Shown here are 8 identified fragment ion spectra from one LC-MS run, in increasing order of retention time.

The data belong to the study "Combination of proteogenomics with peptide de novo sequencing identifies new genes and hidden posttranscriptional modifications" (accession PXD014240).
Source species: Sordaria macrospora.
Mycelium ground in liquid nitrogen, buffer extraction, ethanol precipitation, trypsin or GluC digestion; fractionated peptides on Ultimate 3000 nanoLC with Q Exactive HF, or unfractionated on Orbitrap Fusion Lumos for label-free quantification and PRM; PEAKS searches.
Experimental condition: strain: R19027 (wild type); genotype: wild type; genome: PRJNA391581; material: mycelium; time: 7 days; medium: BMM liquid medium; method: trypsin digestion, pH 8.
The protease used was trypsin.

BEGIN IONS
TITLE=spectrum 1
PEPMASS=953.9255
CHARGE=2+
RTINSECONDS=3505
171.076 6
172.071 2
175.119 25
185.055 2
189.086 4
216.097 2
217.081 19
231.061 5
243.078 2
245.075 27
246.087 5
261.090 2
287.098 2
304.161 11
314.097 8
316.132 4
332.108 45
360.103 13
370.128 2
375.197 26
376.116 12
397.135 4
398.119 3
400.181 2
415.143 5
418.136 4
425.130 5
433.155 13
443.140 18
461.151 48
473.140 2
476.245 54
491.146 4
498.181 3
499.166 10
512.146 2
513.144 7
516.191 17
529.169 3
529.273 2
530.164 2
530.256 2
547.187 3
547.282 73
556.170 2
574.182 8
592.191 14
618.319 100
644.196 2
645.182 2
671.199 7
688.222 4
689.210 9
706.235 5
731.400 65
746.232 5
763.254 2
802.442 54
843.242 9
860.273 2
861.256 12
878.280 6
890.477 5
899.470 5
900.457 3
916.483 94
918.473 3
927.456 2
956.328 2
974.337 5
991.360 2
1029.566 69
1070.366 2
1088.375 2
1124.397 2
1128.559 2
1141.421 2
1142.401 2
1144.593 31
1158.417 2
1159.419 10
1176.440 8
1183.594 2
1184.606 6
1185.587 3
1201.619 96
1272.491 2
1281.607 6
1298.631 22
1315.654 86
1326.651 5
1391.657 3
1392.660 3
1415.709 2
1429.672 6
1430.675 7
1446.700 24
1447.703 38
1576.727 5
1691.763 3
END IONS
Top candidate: TDDEMNGDLNALAATAER (firm, 99%)
Elemental formula: C75H123N23O33S | Mass error: -0.5 ppm | Protein match: Myotubularin phosphatase domain-containing protein (SMACR_01920, A0A8S8ZGL7)
Annotation:
175.119  y1
304.161  y2
375.197  y3
476.245  y4
547.282  y5
618.319  y6
731.400  y7
802.442  y8
916.483  y9
1029.566  y10
1144.593  y11
1201.619  y12
1315.654  y13
1446.700  y14
217.081  b2
332.108  b3
461.151  b4
592.191  b5
706.235  b6
763.254  b7
878.280  b8
991.360  b9
1176.440  b11
529.273  y5-H2O
530.256  y5-NH3
1183.594  y12-H2O
1298.631  y13-NH3
1429.672  y14-NH3
314.097  b3-H2O
443.140  b4-H2O
574.182  b5-H2O
688.222  b6-H2O
689.210  b6-NH3
746.232  b7-NH3
860.273  b8-H2O
861.256  b8-NH3
974.337  b9-NH3
1088.375  b10-NH3
1159.419  b11-NH3
1272.491  b12-NH3
189.086  a2
433.155  a4
172.071  NG internal
231.061  DD internal
243.078  EM-H2O internal
245.075  DE internal
261.090  EM internal
287.098  NGD internal
360.103  DDE internal
376.116  DEM internal
400.181  NGDL internal
418.136  MNGD internal
491.146  DDEM internal
1430.675  y14-NH3 isotope
1447.703  y14 isotope

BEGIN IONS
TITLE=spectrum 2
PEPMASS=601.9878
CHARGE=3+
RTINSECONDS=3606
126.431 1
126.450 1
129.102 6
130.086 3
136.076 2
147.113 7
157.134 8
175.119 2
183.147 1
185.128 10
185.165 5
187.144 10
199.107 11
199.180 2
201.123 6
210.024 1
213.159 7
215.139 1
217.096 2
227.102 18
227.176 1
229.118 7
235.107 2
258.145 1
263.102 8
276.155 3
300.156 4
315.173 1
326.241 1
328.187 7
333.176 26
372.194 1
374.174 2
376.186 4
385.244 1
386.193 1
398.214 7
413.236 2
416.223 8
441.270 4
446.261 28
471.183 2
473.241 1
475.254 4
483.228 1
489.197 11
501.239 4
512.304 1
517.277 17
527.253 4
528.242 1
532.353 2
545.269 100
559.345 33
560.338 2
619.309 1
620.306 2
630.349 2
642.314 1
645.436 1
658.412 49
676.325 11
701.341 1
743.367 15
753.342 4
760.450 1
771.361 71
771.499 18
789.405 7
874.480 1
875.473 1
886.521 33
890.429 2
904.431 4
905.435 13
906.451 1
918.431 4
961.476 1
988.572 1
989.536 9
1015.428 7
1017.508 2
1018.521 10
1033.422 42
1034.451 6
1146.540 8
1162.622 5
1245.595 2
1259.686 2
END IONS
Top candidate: RSATEPEFDIVIIGEK (firm, 99%)
Elemental formula: C80H130N20O27 | Mass error: +0.1 ppm | Protein match: ATP synthase subunit gamma (SMACR_04615, A0A8S9A2K9)
Annotation:
147.113  y1
276.155  y2
333.176  y3
446.261  y4
559.345  y5
658.412  y6
771.499  y7
886.521  y8
1162.622  y10
1259.686  y11
630.349  y11++
315.173  b3
416.223  b4
545.269  b5
642.314  b6
771.361  b7
918.431  b8
1146.540  b10
1245.595  b11
129.102  y1-H2O
130.086  y1-NH3
258.145  y2-H2O
398.214  b4-H2O
527.253  b5-H2O
528.242  b5-NH3
753.342  b7-H2O
743.367  a7
890.429  a8
185.165  IV-CO internal
199.107  EP-CO internal
199.180  II-CO internal
201.123  DI-CO internal
213.159  IV internal
227.102  EP internal
227.176  II internal
229.118  DI internal
235.107  FD-CO internal
263.102  FD internal
300.156  IGE internal
326.241  IVI internal
328.187  DIV internal
376.186  FDI internal
413.236  IIGE internal
441.270  DIVI internal
475.254  FDIV internal
489.197  PEFD internal

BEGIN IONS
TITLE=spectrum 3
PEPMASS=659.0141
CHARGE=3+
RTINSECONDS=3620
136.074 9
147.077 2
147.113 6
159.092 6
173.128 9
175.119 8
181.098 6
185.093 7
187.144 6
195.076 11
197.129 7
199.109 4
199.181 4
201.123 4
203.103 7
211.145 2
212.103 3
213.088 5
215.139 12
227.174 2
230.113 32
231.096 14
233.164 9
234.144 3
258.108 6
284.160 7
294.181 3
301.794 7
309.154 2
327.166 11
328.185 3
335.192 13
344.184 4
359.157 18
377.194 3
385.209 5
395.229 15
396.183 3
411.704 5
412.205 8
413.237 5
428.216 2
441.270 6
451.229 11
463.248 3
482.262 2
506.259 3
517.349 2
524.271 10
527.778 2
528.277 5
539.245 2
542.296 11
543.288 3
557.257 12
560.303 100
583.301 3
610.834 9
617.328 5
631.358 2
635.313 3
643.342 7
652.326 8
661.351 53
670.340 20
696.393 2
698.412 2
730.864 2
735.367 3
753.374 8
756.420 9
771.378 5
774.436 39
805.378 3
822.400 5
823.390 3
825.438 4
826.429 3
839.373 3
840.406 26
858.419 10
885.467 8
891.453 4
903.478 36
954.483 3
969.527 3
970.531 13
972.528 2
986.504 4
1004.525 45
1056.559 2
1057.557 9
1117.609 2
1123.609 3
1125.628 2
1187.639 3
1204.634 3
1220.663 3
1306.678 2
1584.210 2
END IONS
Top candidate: TQEPTITSITELTPQTSK (firm, 99%)
Elemental formula: C84H143N21O33 | Mass error: +2.4 ppm | Protein match: Nudix hydrolase domain-containing protein (SMACR_08825, A0A8S8ZEF6)
Annotation:
147.113  y1
234.144  y2
335.192  y3
463.248  y4
560.303  y5
661.351  y6
774.436  y7
903.478  y8
1004.525  y9
1117.609  y10
1204.634  y11
230.113  b2
359.157  b3
557.257  b5
670.340  b6
858.419  b8
159.092  y3-H2O++
542.296  y5-H2O
643.342  y6-H2O
756.420  y7-H2O
885.467  y8-H2O
212.103  b2-H2O
213.088  b2-NH3
539.245  b5-H2O
652.326  b6-H2O
753.374  b7-H2O
840.406  b8-H2O
954.483  b9-NH3
173.128  SI-CO internal
181.098  PT-H2O internal
187.144  TI-CO internal
197.129  TI-H2O internal
199.109  PT internal
201.123  SI internal
203.103  TE-CO internal
215.139  TI internal
231.096  TE internal
258.108  QE internal
309.154  TPQ-H2O internal
327.166  TPQ internal
344.184  ITE internal
413.237  PTIT internal
428.216  TPQT internal

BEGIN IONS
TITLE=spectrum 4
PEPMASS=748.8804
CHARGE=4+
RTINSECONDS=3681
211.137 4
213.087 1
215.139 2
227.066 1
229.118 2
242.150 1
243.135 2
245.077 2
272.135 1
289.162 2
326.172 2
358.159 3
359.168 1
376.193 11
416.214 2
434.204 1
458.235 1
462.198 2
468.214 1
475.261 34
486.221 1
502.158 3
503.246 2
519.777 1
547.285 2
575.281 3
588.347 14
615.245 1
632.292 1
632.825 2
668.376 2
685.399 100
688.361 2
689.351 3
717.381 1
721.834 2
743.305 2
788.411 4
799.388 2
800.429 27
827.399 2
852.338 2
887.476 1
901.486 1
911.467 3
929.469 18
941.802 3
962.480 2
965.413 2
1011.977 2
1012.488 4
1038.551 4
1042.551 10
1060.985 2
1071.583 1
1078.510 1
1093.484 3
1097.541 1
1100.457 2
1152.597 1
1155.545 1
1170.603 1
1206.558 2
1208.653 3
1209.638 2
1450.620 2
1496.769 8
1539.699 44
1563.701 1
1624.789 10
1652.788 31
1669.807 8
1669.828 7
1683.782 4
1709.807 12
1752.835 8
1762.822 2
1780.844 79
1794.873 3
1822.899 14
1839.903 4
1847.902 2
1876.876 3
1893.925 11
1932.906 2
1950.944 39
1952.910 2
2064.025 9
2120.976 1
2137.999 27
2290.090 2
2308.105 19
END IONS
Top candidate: GLPSGGYLIGRHPEC[Carbamidomethyl]DIQIEDPIVSNR (firm, 99%)
Elemental formula: C129H206N38O42S | Mass error: +1.7 ppm | Protein match: Uncharacterized protein (SMACR_00634, A0A8S8ZTG5)
Annotation:
289.162  y2
376.193  y3
475.261  y4
588.347  y5
685.399  y6
800.429  y7
929.469  y8
1042.551  y9
1170.603  y10
1071.583  b11
1208.653  b12
1709.807  b16
1822.899  b17
1950.944  b18
2064.025  b19
2308.105  b21
272.135  y2-NH3
359.168  y3-NH3
458.235  y4-NH3
668.376  y6-NH3
911.467  y8-H2O
1152.597  y10-H2O
2290.090  b21-H2O
213.087  DP internal
215.139  IE-CO internal
227.066  ED-H2O internal
229.118  DI internal
242.150  IQ internal
243.135  IE internal
245.077  ED internal
326.172  DPI internal
358.159  IED internal
462.198  PSGGY internal
486.221  QIED internal
502.158  PEC[Carbamidomethyl]D internal
575.281  PSGGYL internal
615.245  PEC[Carbamidomethyl]DI internal
743.305  PEC[Carbamidomethyl]DIQ internal

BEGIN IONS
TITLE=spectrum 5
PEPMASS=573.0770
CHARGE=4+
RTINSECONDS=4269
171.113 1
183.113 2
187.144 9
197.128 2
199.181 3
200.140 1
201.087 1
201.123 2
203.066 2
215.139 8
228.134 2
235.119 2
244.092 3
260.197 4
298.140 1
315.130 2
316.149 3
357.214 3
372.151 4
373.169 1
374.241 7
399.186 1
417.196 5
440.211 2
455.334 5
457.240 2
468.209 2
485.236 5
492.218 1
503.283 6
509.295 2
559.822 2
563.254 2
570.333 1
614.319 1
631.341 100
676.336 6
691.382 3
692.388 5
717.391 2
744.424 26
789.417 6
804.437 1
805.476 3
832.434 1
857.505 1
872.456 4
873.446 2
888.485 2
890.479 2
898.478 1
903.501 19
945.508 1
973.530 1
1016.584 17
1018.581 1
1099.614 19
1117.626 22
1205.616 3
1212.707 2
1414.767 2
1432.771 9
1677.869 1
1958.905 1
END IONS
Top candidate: VKPHEQALITISDLLGAENLK (good, 90%)
Elemental formula: C102H173N27O32 | Mass error: +2.1 ppm | Protein match: beta-galactosidase (SMACR_06980, A0A8S8ZLJ7)
Annotation:
260.197  y2
374.241  y3
503.283  y4
631.341  y6
744.424  y7
857.505  y8
903.501  b8
1016.584  b9
1117.626  b10
1432.771  b13
357.214  y3-NH3
614.319  y6-NH3
1099.614  b10-H2O
1212.707  b11-H2O
1414.767  b13-H2O
171.113  LG internal
183.113  IS-H2O internal
187.144  IT-CO internal
197.128  IT-H2O internal
200.140  NL-CO internal
201.087  AE internal
201.123  IS internal
203.066  SD internal
215.139  IT internal
228.134  NL internal
235.119  PH internal
244.092  EN internal
298.140  ISD-H2O internal
315.130  AEN internal
316.149  ISD internal
372.151  GAEN internal
417.196  TISD internal
492.218  PHEQ internal
563.254  PHEQA internal
676.336  PHEQAL internal

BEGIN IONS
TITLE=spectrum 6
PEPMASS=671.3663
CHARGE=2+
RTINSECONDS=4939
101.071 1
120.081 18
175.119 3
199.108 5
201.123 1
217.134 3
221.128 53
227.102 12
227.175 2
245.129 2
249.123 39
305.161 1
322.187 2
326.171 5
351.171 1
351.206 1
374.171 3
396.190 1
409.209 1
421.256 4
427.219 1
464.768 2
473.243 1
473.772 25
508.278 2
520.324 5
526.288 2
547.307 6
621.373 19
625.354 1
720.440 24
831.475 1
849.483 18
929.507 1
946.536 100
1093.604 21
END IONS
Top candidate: TFFPEVTVVFR (firm, 99%)
Elemental formula: C66H96N14O16 | Mass error: +3.9 ppm | Protein match: 5-hydroxyisourate hydrolase (SMACR_04493, A0A8S9A055)
Annotation:
175.119  y1
322.187  y2
421.256  y3
520.324  y4
621.373  y5
720.440  y6
849.483  y7
946.536  y8
473.772  y8++
1093.604  y9
547.307  y9++
249.123  b2
396.190  b3
305.161  y2-NH3
831.475  y7-H2O
929.507  y8-NH3
464.768  y8-H2O++
221.128  a2
199.108  PE-CO internal
201.123  VT internal
217.134  FP-CO internal
227.102  PE internal
245.129  FP internal
326.171  PEV internal
374.171  FPE internal
427.219  PEVT internal
473.243  FPEV internal
526.288  PEVTV internal
625.354  PEVTVV internal
120.081  imm. F

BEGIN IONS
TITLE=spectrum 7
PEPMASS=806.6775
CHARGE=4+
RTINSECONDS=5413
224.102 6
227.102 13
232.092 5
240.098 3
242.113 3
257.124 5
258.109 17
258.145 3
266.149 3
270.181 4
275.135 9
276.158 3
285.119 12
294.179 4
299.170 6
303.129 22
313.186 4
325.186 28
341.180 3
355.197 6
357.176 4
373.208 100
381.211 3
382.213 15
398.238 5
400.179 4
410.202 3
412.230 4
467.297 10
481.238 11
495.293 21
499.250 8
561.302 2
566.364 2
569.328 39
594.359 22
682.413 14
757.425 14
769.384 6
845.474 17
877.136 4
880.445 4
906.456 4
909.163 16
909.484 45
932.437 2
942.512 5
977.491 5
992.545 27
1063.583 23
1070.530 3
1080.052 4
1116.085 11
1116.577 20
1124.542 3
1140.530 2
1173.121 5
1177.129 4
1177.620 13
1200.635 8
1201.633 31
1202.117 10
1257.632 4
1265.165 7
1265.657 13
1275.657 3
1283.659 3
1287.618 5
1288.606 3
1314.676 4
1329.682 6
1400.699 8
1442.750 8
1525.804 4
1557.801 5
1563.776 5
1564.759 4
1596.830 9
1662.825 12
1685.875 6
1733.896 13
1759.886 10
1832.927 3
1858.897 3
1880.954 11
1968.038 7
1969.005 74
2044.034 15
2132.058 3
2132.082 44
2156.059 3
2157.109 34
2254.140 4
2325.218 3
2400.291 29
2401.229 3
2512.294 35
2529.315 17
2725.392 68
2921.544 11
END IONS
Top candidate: ASGSPVPVQGIVYPWKDLEHAFYLPVPEK (firm, 99%)
Elemental formula: C154H227N35O41 | Mass error: +1.7 ppm | Protein match: RTT106 protein (rtt106, A0A8S9A1S6)
Annotation:
276.158  y2
373.208  y3
569.328  y5
682.413  y6
845.474  y7
992.545  y8
1063.583  y9
1200.635  y10
1329.682  y11
1442.750  y12
1557.801  y13
1685.875  y14
1969.005  y16
2132.082  y17
1116.085  y18++
2401.229  y20
2529.315  y21
1265.165  y21++
1314.676  y22++
2725.392  y23
909.163  y23+++
2921.544  y25
303.129  b4
400.179  b5
499.250  b6
880.445  b10
1116.577  b21++
258.145  y2-H2O
355.197  y3-H2O
2512.294  y21-NH3
285.119  b4-H2O
481.238  b6-H2O
275.135  a4
224.102  GSP-H2O internal
227.102  PE internal
232.092  SGS internal
242.113  GSP internal
270.181  GIV internal
294.179  PVP internal
299.170  QGI internal
325.186  PVQ internal
341.180  GSPV internal
381.211  SPVP internal
398.238  VQGI internal
495.293  PVQGI internal
594.359  PVQGIV internal
769.384  PWKDLE internal
1265.657  y21++ isotope

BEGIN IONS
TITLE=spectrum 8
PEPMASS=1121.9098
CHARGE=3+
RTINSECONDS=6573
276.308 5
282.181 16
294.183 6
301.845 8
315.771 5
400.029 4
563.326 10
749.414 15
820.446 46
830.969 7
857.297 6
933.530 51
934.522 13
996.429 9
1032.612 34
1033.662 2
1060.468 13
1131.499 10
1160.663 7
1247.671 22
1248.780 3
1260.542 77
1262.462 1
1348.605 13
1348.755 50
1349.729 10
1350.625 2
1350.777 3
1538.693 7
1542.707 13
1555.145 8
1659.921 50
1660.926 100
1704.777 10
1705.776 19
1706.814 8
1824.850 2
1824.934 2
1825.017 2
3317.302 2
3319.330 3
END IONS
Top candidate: YTPHDDAFLAEPALYPTITSQVLASVTSSLR (good, 90%)
Elemental formula: C152H235N37O49 | Mass error: +1.2 ppm | Protein match: NADP-dependent oxidoreductase domain-containing protein (SMACR_02410, A0A8S8ZJG0)
Annotation:
749.414  y7
820.446  y8
933.530  y9
1032.612  y10
1160.663  y11
1247.671  y12
1348.755  y13
1659.921  y16
1060.468  b9
1131.499  b10
1260.542  b11
1704.777  b15
282.181  PAL internal
1660.926  y16 isotope
1705.776  b15 isotope